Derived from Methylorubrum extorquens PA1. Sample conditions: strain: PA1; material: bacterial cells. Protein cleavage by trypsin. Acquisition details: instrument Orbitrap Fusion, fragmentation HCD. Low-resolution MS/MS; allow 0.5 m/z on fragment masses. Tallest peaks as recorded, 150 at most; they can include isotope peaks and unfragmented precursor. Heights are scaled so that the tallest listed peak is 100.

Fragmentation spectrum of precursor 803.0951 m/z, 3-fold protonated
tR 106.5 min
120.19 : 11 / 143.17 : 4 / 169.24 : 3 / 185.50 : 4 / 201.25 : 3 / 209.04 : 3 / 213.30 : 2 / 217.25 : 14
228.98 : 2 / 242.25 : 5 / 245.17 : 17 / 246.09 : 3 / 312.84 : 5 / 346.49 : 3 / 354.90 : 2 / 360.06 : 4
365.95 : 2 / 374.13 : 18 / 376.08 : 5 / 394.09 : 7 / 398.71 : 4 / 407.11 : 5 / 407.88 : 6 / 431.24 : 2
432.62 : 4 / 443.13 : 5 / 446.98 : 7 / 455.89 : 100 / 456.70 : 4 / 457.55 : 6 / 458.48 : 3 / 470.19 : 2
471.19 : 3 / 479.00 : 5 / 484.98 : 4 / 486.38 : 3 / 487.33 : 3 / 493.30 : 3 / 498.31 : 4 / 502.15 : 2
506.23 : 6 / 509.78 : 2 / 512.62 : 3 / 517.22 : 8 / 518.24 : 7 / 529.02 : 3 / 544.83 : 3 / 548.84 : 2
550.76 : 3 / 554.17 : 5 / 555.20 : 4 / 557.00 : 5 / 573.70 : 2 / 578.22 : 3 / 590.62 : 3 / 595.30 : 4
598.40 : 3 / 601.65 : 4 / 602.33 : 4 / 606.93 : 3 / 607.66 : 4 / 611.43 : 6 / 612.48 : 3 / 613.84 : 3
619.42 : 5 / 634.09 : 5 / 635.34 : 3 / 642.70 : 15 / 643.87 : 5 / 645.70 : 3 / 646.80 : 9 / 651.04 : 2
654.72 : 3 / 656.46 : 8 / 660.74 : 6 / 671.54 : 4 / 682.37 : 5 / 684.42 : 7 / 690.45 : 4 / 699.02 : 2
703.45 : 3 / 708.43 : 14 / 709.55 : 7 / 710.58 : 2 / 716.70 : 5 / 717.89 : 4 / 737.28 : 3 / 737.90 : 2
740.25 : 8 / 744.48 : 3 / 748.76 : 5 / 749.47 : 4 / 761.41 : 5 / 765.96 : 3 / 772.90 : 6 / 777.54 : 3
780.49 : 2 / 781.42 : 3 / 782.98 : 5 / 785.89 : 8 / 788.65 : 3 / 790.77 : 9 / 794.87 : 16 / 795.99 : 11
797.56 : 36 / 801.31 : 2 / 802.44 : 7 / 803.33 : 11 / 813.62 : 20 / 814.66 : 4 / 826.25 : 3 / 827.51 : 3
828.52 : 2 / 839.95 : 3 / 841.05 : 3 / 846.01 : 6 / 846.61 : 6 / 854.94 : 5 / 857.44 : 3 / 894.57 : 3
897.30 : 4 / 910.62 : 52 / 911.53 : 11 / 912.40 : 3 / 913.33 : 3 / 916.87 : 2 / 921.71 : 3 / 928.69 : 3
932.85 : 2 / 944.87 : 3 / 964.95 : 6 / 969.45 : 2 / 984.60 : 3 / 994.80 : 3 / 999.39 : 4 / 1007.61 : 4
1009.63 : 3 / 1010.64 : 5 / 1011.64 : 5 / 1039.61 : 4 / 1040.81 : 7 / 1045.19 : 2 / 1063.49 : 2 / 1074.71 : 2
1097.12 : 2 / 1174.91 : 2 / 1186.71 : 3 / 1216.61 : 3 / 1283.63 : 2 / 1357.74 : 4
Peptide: VGTGSTFTLFLPFEPPAQALTGR, 0.90
PTMs: none
Elemental formula: C112H171N27O32
Calculated mass: 2406.2583 Da
Precursor error: +2.1 ppm
Intensity explained: 32%
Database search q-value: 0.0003
Measured neutral mass: 2406.263 Da
Residues whose order the peaks leave open: V1-F10, P16-R23
Annotated peaks: 455.89 [y9^2] | 910.62 [y9] | 797.56 [precursor-H2O^3] | 813.62 [y8] | 374.13 [a5] | 642.70 [y12^2] | 911.53 [y9 M+1] | 120.19 [Imm-F] | 1011.64 [b10] | 1039.61 [y10] | 814.66 [y8 M+1] | 1186.71 [y11]